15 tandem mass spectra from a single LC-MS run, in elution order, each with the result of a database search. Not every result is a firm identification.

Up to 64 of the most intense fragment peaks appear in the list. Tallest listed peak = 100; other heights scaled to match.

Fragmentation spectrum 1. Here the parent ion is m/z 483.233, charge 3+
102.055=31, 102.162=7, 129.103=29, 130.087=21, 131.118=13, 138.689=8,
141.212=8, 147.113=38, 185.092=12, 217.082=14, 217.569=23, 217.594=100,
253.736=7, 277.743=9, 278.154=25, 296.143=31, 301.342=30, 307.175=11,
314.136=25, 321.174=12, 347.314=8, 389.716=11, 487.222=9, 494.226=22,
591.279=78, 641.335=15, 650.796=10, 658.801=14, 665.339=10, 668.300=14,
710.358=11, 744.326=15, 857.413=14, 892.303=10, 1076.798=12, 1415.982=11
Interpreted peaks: 147.113: y1 +K, 278.154: y2 +M, 494.226: y4 +SE, 591.279: y5 +P, 296.143: y5(2+), 641.335: b5, 321.174: b5(2+), 857.413: b7 +SE, 129.103: y1-H2O, 130.087: y1-NH3, 658.801: y11-H2O(2+), 710.358: b6-H2O, 314.136: SEP internal, 487.222: RNES internal, 102.055: immonium E
Match: LQRNESEPSEMK (confidence 90%)
Modifications: none | Elemental formula: C58H98N18O23S | Organism: Mus musculus

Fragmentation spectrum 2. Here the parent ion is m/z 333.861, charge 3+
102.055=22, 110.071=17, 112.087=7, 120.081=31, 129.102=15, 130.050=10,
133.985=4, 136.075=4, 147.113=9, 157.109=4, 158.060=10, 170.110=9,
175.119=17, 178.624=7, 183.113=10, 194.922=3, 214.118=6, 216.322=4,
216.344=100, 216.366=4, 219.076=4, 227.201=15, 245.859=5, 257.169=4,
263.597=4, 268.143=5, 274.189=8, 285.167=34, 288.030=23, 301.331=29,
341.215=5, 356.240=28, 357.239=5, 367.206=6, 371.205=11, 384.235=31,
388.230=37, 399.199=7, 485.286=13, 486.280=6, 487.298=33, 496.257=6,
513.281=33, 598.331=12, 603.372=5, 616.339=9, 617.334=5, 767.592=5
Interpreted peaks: 175.119: y1 +R, 274.189: y2 +V, 388.230: y3 +N, 487.298: y4 +V, 616.339: y5 +E, 285.167: b2 +RQ, 384.235: b3 +V, 513.281: b4 +E, 157.109: y1-H2O, 371.205: y3-NH3, 598.331: y5-H2O, 268.143: b2-NH3, 367.206: b3-NH3, 496.257: b4-NH3, 257.169: a2, 356.240: a3, 485.286: a4, 214.118: VN internal, 102.055: immonium E, 112.087: immonium R-NH3
Match: RQVEVNVR (confidence 99%)
Modifications: none | Elemental formula: C41H74N16O13 | Organism: Mus musculus

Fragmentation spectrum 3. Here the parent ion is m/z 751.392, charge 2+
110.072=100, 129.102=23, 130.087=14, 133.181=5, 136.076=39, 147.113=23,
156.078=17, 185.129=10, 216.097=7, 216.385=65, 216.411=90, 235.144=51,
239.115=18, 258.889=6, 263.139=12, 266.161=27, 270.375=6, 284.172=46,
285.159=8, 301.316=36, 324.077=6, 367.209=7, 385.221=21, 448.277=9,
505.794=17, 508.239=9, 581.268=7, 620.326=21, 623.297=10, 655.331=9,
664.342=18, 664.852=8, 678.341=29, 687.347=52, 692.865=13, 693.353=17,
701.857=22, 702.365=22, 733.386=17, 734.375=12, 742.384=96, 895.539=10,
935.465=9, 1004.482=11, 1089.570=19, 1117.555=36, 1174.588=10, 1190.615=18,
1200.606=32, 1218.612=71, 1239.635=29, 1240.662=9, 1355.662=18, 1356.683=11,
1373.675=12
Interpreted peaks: 147.113: y1 +K, 284.172: y2 +H, 385.221: y3 +T, 895.539: y8, 448.277: y8(2+), 505.794: y9(2+) +D, 1239.635: y12 +GGD, 620.326: y12(2+), 701.857: y13(2+) +Y, 263.139: b2 +VY, 1004.482: b10, 1117.555: b11 +L, 1218.612: b12 +T, 1355.662: b13 +H, 678.341: b13(2+), 129.102: y1-H2O, 130.087: y1-NH3, 266.161: y2-H2O, 367.209: y3-H2O, 693.353: y13-NH3(2+), 1200.606: b12-H2O, 235.144: a2, 1089.570: a11, 1190.615: a12, 742.384: p-H2O(2+), 185.129: AL internal, 239.115: TH internal, 110.072: immonium H, 136.076: immonium Y, 702.365: y13(2+) 13C
Match: VYGGDDRIGALTHK (confidence 99%)
Modifications: none | Elemental formula: C65H104N20O21 | Organism: Mus musculus

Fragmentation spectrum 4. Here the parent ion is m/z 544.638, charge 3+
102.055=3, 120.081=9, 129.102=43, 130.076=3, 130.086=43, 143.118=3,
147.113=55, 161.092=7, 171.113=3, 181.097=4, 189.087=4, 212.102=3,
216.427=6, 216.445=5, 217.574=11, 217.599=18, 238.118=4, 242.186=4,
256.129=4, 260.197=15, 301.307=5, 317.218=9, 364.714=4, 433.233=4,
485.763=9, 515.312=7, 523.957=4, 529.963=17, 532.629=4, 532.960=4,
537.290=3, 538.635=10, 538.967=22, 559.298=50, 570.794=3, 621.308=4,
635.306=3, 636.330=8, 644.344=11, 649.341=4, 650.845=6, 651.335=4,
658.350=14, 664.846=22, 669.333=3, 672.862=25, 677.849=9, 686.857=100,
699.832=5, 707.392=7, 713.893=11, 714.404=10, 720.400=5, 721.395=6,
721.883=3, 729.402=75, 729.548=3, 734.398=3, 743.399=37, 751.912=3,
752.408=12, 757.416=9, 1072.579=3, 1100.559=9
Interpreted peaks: 147.113: y1 +K, 260.197: y2 +L, 317.218: y3 +G, 515.312: y5 +PT, 189.087: b2 +TS, 364.714: b7(2+), 485.763: b11(2+), 559.298: b12(2+) +F, 658.350: b14(2+) +PT, 686.857: b15(2+) +G, 743.399: b16(2+) +L, 129.102: y1-H2O, 130.086: y1-NH3, 242.186: y2-H2O, 713.893: y15-NH3(2+), 757.416: y16-NH3(2+), 1100.559: b12-NH3, 649.341: b14-H2O(2+), 677.849: b15-H2O(2+), 734.398: b16-H2O(2+), 161.092: a2, 538.635: p-H2O(3+), 538.967: p-NH3(3+), 143.118: GL-CO internal, 171.113: GL internal, 238.118: PTG-H2O internal, 256.129: PTG internal, 120.081: immonium F
Match: TSGLRGRGGAGFPTGLK (confidence 90%)
Modifications: none | Elemental formula: C70H118N24O21 | Organism: Mus musculus

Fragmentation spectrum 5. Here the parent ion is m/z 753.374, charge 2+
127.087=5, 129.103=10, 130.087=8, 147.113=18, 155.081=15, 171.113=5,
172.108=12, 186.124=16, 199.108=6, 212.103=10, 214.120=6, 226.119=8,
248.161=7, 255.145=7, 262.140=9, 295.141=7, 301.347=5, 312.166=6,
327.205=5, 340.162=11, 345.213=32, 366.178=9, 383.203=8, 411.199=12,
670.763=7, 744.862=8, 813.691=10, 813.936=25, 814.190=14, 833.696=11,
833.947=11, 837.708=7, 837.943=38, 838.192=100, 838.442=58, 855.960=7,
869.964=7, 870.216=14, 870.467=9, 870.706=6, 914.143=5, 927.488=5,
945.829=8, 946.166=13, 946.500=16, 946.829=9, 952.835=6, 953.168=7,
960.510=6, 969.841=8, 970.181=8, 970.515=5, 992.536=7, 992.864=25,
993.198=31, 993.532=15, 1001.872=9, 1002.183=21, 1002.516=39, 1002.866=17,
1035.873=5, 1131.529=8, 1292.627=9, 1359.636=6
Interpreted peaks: 147.113: y1 +K, 262.140: y2 +D, 1292.627: y11, 214.120: b2 +NV, 1131.529: b10, 1359.636: b12 +ID, 129.103: y1-H2O, 130.087: y1-NH3, 186.124: a2, 744.862: p-NH3(2+)
Match: NVTDSLRESEIDK (confidence 90%)
Modifications: none | Elemental formula: C61H104N18O26 | Organism: Mus musculus

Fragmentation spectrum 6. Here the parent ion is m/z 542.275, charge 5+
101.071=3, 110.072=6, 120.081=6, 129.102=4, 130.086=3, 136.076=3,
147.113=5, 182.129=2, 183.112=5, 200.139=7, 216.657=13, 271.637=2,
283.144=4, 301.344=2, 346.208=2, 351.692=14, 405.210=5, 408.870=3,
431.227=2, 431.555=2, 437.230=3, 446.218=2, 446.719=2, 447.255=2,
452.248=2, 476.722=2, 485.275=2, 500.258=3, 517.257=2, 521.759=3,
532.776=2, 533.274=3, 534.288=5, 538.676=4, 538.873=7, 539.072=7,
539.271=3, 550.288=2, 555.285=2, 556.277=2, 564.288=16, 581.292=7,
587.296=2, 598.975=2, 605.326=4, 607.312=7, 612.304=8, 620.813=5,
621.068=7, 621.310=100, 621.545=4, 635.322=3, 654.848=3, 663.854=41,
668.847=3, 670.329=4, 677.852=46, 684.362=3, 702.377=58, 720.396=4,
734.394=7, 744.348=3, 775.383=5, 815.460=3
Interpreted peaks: 147.113: y1 +K, 405.210: y5, 271.637: y6(2+) +H, 521.759: y11(2+), 129.102: y1-H2O, 130.086: y1-NH3, 775.383: b13-NH3(2+), 101.071: a1, 200.139: a2, 538.676: p-H2O(5+), 538.873: p-NH3(5+), 110.072: immonium H, 136.076: immonium Y, 539.072: p-NH3(5+) 13C, 539.271: p-NH3(5+) 13C2
Match: QVPRVSDDVYRNHVAGQMLHGGGSK (confidence 60%)

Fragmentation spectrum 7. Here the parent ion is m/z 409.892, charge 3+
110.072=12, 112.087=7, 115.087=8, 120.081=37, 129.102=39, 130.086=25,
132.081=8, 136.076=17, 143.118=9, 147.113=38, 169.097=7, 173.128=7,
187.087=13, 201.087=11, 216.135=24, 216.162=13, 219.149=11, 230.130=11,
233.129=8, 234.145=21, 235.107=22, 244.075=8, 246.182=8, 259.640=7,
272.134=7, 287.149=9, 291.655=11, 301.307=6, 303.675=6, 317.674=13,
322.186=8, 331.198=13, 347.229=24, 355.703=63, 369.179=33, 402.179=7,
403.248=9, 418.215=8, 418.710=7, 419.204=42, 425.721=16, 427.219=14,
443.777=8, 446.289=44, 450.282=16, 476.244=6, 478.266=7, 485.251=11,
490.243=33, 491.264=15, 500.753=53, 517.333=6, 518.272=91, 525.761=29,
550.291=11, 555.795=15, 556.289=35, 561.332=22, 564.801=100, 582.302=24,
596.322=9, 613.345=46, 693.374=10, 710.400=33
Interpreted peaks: 147.113: y1 +K, 500.753: y9(2+), 550.291: y10(2+) +V, 418.215: b4, 129.102: y1-H2O, 130.086: y1-NH3, 120.081: immonium F
Match: KVSCMKSAVFK (confidence 70%)

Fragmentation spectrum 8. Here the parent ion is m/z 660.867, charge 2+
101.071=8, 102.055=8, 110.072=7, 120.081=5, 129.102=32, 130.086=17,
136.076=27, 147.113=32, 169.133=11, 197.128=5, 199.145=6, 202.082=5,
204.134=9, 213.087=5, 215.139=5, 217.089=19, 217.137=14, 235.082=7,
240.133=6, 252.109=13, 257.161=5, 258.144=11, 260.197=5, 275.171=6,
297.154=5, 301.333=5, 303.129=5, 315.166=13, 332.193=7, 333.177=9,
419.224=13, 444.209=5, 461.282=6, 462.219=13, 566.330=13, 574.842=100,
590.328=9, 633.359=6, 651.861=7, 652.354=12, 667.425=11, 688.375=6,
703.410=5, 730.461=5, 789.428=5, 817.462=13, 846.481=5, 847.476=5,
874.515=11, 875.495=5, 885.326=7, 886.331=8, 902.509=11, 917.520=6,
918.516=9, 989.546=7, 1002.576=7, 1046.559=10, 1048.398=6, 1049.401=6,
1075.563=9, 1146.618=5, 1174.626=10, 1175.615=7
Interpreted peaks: 147.113: y1 +K, 275.171: y2 +Q, 332.193: y3 +G, 419.224: y4 +S, 633.359: y6 +TI, 574.842: y10(2+), 688.375: b6, 789.428: b7 +T, 902.509: b8 +I, 989.546: b9 +S, 1046.559: b10 +G, 1174.626: b11 +Q, 129.102: y1-H2O, 130.086: y1-NH3, 257.161: y2-H2O, 315.166: y3-NH3, 566.330: y10-NH3(2+), 258.144: a3, 874.515: a8, 651.861: p-H2O(2+), 652.354: p-NH3(2+), 197.128: TI-H2O internal, 215.139: TI internal, 101.071: immonium Q, 120.081: immonium F
Match: GDLRFVTISGQK (confidence 99%)
Modifications: none | Elemental formula: C58H97N17O18 | Organism: Mus musculus
Another precursor seems to contribute: NHPDYEEYINLEGTRK/3 at m/z 659.98, with 252.109: b2, 461.282: y4, 590.328: y5, 703.410: y6, 1048.398: b8

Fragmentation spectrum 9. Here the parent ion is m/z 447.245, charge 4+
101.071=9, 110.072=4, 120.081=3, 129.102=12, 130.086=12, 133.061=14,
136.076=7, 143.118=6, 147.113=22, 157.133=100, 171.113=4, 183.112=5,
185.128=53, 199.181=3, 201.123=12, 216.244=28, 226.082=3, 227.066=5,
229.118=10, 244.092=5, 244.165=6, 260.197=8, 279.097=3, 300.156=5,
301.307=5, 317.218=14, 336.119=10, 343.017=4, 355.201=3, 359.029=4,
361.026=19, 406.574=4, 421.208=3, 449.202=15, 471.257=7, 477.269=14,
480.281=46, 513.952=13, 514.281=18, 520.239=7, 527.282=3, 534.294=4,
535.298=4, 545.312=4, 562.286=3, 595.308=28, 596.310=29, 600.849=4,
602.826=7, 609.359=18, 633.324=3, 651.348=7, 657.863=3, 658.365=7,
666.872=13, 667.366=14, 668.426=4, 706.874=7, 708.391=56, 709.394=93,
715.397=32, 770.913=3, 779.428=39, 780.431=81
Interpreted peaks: 147.113: y1 +K, 609.359: y10(2+), 406.574: y10(3+), 666.872: y11(2+) +D, 715.397: y12(2+) +P, 477.269: y12(3+), 779.428: y13(2+) +Q, 229.118: b2 +LD, 129.102: y1-H2O, 130.086: y1-NH3, 600.849: y10-NH3(2+), 657.863: y11-H2O(2+), 658.365: y11-NH3(2+), 770.913: y13-NH3(2+), 201.123: a2, 101.071: immonium Q
Match: LDQPDWTGRLRITSK (confidence 90%)
Modifications: none | Elemental formula: C78H128N24O24 | Organism: Mus musculus

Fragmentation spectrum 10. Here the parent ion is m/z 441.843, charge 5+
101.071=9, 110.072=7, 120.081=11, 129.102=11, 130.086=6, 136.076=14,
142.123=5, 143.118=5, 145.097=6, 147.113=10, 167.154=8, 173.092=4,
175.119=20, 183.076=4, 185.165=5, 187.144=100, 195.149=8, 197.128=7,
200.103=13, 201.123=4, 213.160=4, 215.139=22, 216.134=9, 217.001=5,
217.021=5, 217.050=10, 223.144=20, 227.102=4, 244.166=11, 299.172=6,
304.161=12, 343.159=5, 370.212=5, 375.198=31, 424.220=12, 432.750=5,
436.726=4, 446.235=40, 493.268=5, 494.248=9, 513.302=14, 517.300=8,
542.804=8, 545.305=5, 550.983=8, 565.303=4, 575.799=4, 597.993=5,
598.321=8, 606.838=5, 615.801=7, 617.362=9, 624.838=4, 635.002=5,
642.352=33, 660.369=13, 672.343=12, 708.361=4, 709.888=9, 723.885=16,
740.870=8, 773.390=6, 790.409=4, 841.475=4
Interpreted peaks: 175.119: y1 +R, 304.161: y2 +E, 375.198: y3 +A, 446.235: y4 +A, 545.305: y5 +V, 708.361: y6 +Y, 615.801: y10(2+), 672.343: y11(2+) +L, 740.870: y12(2+) +H, 494.248: y12(3+), 790.409: y13(2+) +V, 597.993: y15(3+) +VL, 215.139: b2 +TI, 513.302: b5 +AQV, 197.128: b2-H2O, 187.144: a2, 185.165: VL-CO internal, 200.103: AQ internal, 213.160: VL internal, 299.172: AQV internal, 101.071: immonium Q, 110.072: immonium H, 136.076: immonium Y
Match: TIAQVLVHLHRNDYVAAER (confidence 99%)
Modifications: none | Elemental formula: C97H157N31O28 | Organism: Mus musculus

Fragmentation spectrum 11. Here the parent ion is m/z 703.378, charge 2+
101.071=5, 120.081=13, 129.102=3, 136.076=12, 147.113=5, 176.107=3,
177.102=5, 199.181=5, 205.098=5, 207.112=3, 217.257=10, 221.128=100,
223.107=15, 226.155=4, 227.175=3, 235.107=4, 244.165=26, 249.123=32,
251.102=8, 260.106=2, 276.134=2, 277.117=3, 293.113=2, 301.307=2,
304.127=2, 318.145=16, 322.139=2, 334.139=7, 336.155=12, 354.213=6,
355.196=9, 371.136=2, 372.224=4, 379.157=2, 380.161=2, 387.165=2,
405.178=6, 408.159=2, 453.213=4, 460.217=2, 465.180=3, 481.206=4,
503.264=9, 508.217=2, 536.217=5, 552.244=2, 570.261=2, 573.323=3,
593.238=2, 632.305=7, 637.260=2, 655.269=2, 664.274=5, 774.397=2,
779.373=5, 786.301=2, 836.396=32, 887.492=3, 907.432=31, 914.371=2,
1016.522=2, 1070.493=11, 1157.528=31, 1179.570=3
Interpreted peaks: 147.113: y1 +K, 573.323: y5, 774.397: y7 +SN, 887.492: y8 +L, 1016.522: y9 +E, 227.175: b2 +LL, 129.102: y1-H2O, 372.224: b3-H2O, 199.181: a2, 136.076: immonium Y
Match: LLYELSNPEISK (confidence 90%)
Modifications: none | Elemental formula: C64H104N14O21 | Organism: Mus musculus
Another precursor seems to contribute: TFSYAGFEMQPK/2 at m/z 703.33, with 244.165: y2, 249.123: b2, 336.155: b3, 503.264: y4, 632.305: y5, 779.373: y6, 836.396: y7, 907.432: y8, 1070.493: y9, 1157.528: y10

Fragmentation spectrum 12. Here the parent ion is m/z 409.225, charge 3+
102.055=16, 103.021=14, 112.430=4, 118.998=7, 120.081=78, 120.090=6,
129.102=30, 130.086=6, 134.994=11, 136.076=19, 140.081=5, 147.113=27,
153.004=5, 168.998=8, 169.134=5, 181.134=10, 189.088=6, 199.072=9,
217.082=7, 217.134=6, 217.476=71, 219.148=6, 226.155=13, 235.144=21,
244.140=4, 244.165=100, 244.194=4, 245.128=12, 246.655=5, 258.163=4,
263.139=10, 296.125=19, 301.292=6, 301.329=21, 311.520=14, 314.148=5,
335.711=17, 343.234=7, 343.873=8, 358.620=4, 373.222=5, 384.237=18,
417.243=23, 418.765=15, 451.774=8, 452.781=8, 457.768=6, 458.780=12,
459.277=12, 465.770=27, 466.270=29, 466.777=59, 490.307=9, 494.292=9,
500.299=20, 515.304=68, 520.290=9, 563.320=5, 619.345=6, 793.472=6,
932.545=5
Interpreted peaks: 147.113: y1 +K, 244.165: y2 +P, 343.234: y3 +V, 490.307: y4 +F, 619.345: y5 +E, 373.222: b3 +KFP, 520.290: b4 +F, 129.102: y1-H2O, 130.086: y1-NH3, 226.155: y2-H2O, 258.163: b2-H2O, 102.055: immonium E, 120.081: immonium F
Match: KFPFSEFVPK (confidence 99%)
Modifications: none | Elemental formula: C62H88N12O14 | Organism: Mus musculus

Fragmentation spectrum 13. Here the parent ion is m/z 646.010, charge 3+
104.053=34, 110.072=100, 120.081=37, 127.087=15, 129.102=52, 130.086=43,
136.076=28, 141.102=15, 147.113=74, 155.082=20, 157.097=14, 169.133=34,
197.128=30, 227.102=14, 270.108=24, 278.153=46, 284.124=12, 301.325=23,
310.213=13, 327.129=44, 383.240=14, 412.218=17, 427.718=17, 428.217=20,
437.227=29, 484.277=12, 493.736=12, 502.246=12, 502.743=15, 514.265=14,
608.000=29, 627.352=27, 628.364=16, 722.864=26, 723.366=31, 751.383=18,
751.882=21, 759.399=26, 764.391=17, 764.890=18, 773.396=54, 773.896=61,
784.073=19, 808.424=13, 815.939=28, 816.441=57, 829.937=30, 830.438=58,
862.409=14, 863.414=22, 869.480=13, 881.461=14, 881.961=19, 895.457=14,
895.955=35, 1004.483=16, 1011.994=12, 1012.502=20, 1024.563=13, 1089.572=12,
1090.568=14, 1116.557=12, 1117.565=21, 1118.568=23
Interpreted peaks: 147.113: y1 +K, 278.153: y2 +M, 514.265: b4, 627.352: b5 +I, 773.396: b13(2+), 829.937: b14(2+) +I, 895.457: b15(2+) +M, 129.102: y1-H2O, 130.086: y1-NH3, 764.391: b13-H2O(2+), 104.053: immonium M, 120.081: immonium F, 764.890: b13-H2O(2+) 13C, 773.896: b13(2+) 13C, 830.438: b14(2+) 13C
Match: DRIEIFPSRMAQTIMK (confidence 90%)
Modifications: none | Elemental formula: C84H142N24O24S2 | Organism: Mus musculus

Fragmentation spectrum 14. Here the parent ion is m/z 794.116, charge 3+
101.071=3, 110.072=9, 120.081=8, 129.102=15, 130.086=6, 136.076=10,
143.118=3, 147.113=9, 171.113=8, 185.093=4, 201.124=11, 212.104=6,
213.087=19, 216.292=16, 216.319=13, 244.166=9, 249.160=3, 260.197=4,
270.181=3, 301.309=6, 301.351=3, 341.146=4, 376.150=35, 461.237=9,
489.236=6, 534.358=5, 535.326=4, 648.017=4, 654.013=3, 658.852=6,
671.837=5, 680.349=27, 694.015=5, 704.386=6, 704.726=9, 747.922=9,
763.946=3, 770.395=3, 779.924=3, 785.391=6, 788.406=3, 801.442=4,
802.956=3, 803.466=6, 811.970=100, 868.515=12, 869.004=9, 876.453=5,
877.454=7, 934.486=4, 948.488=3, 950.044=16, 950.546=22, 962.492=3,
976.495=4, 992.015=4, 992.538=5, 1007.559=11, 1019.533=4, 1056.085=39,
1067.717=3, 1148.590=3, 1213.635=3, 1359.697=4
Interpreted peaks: 147.113: y1 +K, 534.358: y9(2+), 811.970: y14(2+), 868.515: y15(2+) +I, 950.044: y16(2+) +Y, 1007.559: y17(2+) +D, 1056.085: y18(2+) +P, 171.113: b2 +LG, 270.181: b3 +V, 129.102: y1-H2O, 130.086: y1-NH3, 803.466: y14-NH3(2+), 143.118: a2, 376.150: PDY internal, 461.237: YIPS internal, 489.236: PDYI internal, 101.071: immonium Q, 136.076: immonium Y, 950.546: y16(2+) 13C
Match: LGVPDYIPSQQDILLARRPTK (confidence 90%)
Modifications: none | Elemental formula: C107H178N30O31 | Organism: Mus musculus

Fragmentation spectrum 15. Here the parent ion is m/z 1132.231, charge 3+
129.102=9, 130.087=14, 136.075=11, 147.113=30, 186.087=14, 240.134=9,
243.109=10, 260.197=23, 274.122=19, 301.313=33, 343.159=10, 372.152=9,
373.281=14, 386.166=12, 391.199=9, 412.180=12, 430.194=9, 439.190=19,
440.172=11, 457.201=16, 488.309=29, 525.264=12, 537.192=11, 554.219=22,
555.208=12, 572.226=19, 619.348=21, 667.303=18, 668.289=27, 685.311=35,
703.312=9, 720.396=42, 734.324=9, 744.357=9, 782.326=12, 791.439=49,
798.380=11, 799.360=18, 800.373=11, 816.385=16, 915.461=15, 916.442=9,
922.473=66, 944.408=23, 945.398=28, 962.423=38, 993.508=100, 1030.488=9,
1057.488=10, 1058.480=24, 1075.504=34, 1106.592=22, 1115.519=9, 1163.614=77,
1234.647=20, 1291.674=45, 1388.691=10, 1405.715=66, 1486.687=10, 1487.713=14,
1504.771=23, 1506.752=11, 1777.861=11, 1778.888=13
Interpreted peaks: 147.113: y1 +K, 260.197: y2 +I, 373.281: y3 +I, 488.309: y4 +D, 619.348: y5 +M, 720.396: y6 +T, 791.439: y7 +A, 922.473: y8 +M, 993.508: y9 +A, 1106.592: y10 +L, 1163.614: y11 +G, 1234.647: y12 +A, 1291.674: y13 +G, 1405.715: y14 +N, 1504.771: y15 +V, 386.166: b4, 457.201: b5 +A, 572.226: b6 +D, 685.311: b7 +I, 799.360: b8 +N, 962.423: b9 +Y, 1075.504: b10 +I, 129.102: y1-H2O, 130.087: y1-NH3, 1388.691: y14-NH3, 439.190: b5-H2O, 440.172: b5-NH3, 554.219: b6-H2O, 555.208: b6-NH3, 667.303: b7-H2O, 668.289: b7-NH3, 782.326: b8-NH3, 944.408: b9-H2O, 945.398: b9-NH3, 1057.488: b10-H2O, 1058.480: b10-NH3, 1486.687: b15-H2O, 186.087: AN internal, 243.109: NGA internal, 274.122: IGC internal, 343.159: DIN internal, 372.152: ANAD internal, 391.199: INY internal, 136.075: immonium Y
Match: EAANADINYIGLDGSIGCLVNGAGLAMATMDIIK (confidence 99%)
Modifications: none | Elemental formula: C145H240N38O49S3 | Organism: Mus musculus

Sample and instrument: The sample originates from Mus musculus. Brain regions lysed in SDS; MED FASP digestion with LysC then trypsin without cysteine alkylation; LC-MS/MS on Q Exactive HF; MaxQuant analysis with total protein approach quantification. The sample: strain: C57BL/10J; extract: SDS lysate, MED FASP LysC and trypsin digest. Proteolysis was carried out with trypsin. Which instrument and fragmentation? Q Exactive HF and HCD.